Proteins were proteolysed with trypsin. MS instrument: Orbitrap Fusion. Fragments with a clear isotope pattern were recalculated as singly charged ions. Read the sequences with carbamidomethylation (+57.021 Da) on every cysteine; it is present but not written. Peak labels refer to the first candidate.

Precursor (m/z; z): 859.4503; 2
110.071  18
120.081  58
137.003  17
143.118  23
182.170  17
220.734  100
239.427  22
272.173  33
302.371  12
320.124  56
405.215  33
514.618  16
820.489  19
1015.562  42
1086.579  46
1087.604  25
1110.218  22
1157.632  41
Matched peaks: imm. F at 120.081; y2 at 272.173; b3 at 320.124; y9 at 1015.562; y11 at 1157.632
Peptide: FDGLQAASMADLILPR - 90%
Modifications: none
Elemental formula: C76H124N20O23S
Calculated mass: 1716.8869 Da
Bonds covered: 4 of 15
Residues the ladder does not order: F1-G3, L4-Q5, S8-L14, P15-R16